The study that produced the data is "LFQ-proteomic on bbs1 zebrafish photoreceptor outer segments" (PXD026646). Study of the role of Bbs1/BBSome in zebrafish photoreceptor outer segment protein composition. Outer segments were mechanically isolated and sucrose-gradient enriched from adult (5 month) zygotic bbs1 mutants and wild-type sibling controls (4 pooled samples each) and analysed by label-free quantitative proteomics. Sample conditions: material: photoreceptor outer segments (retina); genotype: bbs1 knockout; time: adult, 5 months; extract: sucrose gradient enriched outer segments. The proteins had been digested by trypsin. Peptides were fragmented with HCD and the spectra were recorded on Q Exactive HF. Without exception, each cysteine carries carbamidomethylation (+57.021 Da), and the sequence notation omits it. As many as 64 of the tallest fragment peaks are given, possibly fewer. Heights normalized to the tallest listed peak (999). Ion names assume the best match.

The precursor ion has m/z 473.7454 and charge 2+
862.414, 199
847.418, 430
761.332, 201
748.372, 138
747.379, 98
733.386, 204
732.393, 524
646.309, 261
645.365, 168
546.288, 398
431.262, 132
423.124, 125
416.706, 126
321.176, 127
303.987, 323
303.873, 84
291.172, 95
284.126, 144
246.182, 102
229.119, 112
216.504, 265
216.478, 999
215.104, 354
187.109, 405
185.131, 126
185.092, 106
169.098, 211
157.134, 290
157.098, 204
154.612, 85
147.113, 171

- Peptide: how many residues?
  It has 10 residues.

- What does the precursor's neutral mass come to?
  It is 945.476 Da, since (m/z − 1.00728) × 2 gives that value.

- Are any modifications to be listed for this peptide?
  Modifications to report: none.

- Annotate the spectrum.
  147.113 y1 +K | 246.182 y2 +V | 431.262 y5 +GGA | 546.288 y6 +D | 645.365 y7 +V | 732.393 y8 +S | 847.418 y9 +D | 215.104 b2 +VD | 284.126 b3-H2O | 187.109 a2

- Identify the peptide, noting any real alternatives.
  VDSVDGGAVK
Probability: 0.99

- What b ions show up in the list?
  b2.

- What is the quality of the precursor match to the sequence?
  Error -0.5 ppm vs. calculated m/z 473.7456.

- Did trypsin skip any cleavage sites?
  No, none.

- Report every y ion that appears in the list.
  y1, y2, y5, y6, y7, y8 and y9.